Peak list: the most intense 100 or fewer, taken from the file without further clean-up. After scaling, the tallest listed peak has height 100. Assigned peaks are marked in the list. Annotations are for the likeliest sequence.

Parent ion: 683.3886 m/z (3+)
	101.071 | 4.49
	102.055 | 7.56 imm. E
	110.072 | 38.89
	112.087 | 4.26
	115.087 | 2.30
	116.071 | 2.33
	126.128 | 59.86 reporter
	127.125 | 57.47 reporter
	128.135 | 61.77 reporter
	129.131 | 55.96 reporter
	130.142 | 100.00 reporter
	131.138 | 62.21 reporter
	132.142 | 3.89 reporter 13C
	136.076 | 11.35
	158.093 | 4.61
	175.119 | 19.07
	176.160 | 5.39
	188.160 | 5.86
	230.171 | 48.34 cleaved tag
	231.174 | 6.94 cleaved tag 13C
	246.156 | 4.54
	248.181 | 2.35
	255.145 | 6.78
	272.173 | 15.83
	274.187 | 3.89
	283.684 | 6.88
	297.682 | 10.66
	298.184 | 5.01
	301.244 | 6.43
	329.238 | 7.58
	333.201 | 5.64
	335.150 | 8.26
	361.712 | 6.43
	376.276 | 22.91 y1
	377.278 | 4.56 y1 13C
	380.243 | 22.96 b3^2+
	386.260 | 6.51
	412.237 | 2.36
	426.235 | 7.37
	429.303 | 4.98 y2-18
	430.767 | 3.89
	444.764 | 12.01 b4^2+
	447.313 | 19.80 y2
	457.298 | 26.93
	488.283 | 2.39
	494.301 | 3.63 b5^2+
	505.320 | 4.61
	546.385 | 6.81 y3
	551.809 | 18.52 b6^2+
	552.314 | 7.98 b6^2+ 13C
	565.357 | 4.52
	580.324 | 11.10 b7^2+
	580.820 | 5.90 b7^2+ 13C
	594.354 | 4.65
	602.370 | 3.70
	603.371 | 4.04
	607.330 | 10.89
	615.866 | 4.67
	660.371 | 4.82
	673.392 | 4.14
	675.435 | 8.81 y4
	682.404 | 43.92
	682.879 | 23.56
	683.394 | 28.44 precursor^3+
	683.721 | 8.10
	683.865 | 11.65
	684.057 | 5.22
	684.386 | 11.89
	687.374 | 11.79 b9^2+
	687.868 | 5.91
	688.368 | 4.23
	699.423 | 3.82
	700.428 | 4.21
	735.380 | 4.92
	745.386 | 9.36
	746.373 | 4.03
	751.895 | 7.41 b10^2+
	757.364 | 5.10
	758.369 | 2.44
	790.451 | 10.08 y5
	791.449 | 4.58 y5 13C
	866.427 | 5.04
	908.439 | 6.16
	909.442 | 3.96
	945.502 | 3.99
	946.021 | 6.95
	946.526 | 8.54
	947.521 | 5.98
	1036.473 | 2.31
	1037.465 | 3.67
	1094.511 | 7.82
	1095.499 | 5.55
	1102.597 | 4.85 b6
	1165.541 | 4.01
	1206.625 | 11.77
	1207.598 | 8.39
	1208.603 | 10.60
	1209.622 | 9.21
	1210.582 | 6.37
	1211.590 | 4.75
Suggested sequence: (+229.16)-K(+229.16)GDEVDGVDEVAK(+229.16) 99%
Modifications: a TMT 6/10/11-plex tag on the N-terminus, a TMT 6/10/11-plex tag on K1 and a TMT 6/10/11-plex tag on K13
Elemental formula: C80[13C]12H153N18[15N]3O30
Mass error: +1.7 ppm
Share of listed intensity explained: 55%
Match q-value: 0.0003
Source protein: Poly [ADP-ribose] polymerase 1 (PARP1, P09874)
Location: 209-221
Organism: Homo sapiens
Measured neutral mass: 2047.144 Da
Residues the ladder does not order: K1-D3

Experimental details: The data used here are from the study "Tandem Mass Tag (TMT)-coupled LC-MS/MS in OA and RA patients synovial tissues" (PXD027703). Species of origin: Homo sapiens. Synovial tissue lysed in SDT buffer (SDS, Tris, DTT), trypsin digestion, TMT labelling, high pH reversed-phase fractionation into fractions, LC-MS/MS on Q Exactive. Proteolysis: trypsin. How were the spectra acquired? On Q Exactive, using HCD.